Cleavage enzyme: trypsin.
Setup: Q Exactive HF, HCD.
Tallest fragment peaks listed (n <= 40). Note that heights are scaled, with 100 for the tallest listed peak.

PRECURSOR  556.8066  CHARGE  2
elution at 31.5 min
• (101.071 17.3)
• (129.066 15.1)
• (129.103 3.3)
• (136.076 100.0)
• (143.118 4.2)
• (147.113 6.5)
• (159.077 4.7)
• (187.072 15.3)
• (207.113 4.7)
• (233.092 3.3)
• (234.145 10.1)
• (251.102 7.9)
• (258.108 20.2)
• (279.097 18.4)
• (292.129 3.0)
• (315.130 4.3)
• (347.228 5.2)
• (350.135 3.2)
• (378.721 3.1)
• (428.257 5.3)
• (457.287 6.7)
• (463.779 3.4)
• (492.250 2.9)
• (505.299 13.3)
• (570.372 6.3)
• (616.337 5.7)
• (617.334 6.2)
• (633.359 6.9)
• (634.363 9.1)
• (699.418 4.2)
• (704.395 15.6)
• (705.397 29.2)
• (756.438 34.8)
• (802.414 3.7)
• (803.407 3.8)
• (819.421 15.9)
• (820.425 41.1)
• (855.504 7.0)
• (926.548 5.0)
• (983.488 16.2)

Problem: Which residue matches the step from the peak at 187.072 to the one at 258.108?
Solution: The gap amounts to 71.036; the matching residue is alanine (A) at residue mass 71.037.

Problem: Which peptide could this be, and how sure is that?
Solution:
1. GEAVGELPRGK, near certain

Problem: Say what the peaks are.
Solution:
756.44  y7
258.11  b3
187.07  b2
855.50  y8
457.29  y4
147.11  y1
570.37  y5
428.26  y8 2+
926.55  y9
159.08  a2
699.42  y6
463.78  y9 2+
129.10  y1-H2O
378.72  y7 2+

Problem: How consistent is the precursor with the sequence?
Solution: Compared with the calculated m/z (556.8066), the error amounts to +0.1 ppm.

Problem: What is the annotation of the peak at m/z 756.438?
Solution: The peak at m/z 756.438 is assigned to y7, which represents the last 7 residues (GELPRGK), charge 1+.